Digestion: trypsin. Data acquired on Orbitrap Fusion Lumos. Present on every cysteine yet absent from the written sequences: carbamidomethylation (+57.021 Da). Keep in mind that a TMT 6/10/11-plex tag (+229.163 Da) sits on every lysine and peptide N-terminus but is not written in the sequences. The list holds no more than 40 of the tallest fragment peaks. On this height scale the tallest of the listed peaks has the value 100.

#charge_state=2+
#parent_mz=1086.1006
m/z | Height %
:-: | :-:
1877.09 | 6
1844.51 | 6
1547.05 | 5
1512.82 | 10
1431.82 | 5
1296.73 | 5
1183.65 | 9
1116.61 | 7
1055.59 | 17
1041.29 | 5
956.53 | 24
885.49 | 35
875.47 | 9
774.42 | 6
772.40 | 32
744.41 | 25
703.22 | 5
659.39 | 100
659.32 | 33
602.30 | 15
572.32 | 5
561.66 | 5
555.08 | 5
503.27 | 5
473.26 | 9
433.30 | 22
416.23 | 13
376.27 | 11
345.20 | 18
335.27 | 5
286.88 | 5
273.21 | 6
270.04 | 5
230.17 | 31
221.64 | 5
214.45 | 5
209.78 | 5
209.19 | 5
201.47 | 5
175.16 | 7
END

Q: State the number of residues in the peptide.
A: 17 amino acid residues.

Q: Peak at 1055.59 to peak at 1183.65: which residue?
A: A residue mass of 128.06, that of glutamine (Q), matches the observed gap of 128.06.

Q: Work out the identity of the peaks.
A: 376.27 -> y1; 433.30 -> y2; 659.39 -> y4; 774.42 -> y5; 875.47 -> y6; 1116.61 -> y8; 345.20 -> b1; 416.23 -> b2; 473.26 -> b3; 602.30 -> b4; 659.32 -> b5; 772.40 -> b6; 885.49 -> b7; 956.53 -> b8; 1055.59 -> b9; 1183.65 -> b10; 1296.73 -> b11; 1512.82 -> b13; 744.41 -> a6; 230.17 -> cleaved tag

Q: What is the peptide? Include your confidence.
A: DAGEGLLAVQITDPEGK
Match confidence: confident

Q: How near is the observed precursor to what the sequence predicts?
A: Calc. m/z 1086.1016, error -0.9 ppm.

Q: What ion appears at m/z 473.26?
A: m/z 473.26 is b3: the first 3 residues (DAG), charge 1+.

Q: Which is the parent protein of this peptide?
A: Filamin-A (Flna, Q8BTM8), residues 1574 to 1590.

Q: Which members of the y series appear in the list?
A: y1, y2, y4, y5, y6 and y8.